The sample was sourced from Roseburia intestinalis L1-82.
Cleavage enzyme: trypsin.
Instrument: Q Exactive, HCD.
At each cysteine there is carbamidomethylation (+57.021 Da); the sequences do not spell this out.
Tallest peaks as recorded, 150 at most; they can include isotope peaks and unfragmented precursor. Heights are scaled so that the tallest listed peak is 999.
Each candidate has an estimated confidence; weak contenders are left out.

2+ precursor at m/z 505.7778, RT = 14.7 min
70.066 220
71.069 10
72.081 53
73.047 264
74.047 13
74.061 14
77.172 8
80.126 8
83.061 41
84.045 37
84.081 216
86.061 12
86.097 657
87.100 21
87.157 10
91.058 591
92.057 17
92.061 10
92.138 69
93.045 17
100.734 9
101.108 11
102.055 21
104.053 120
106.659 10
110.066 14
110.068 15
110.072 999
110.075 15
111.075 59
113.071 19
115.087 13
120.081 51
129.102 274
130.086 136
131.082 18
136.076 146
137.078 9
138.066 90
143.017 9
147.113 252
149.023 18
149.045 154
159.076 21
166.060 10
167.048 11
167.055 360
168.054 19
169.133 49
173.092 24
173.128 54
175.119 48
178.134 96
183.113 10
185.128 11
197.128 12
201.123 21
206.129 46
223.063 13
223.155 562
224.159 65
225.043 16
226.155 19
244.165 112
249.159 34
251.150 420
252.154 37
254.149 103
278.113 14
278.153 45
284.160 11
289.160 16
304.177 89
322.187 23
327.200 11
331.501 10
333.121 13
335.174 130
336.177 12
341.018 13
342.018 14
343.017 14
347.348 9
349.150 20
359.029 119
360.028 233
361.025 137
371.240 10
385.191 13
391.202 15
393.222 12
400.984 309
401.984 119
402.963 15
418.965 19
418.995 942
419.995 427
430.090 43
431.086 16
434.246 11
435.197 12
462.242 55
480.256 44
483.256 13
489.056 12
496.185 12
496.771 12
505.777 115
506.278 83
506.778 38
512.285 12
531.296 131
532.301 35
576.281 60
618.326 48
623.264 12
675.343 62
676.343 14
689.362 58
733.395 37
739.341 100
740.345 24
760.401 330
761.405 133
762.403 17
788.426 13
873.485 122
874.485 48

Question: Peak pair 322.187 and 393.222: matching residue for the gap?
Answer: That is a gap of 71.035, so it matches alanine (A) (residue mass 71.037).

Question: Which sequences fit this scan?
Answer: HLAASPVGMK
Probability correct: 0.99

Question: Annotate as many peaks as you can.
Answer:
imm(P) 70.066
imm(P) M+1 71.069
imm(V) 72.081
imm(K-NH3) 84.081
imm(L/I) 86.097
imm(L/I) M+1 87.100
imm(K) 101.108
imm(M) 104.053
imm(H) 110.072
imm(H) M+1 111.075
y1-H2O 129.102
y1-NH3 130.086
internal AS-CO 131.082
y1 147.113
internal AS 159.076
internal PV-CO 169.133
internal LA 185.128
internal PV 197.128
a2 223.155
a2 M+1 224.159
b2 251.150
b2 M+1 252.154
internal PVG 254.149
y2 278.153
internal SPV 284.160
b6(2+) 289.160
b3-H2O 304.177
b3 322.187
y3 335.174
y3 M+1 336.177
internal PVGM 385.191
b4 393.222
y4 434.246
b5-H2O 462.242
b5 480.256
precursor-H2O(2+) 496.771
precursor(2+) 505.777
precursor(2+) M+1 506.278
precursor(2+) M+2 506.778
y5 531.296
y5 M+1 532.301
y6 618.326
y7 689.362
b8 733.395
y8 760.401
y8 M+1 761.405
y8 M+2 762.403
y9 873.485
y9 M+1 874.485

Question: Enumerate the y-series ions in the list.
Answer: y1, y2, y3, y4, y5, y6, y7, y8 and y9.

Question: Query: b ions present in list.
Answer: b2, b3, b4, b5, b6 and b8.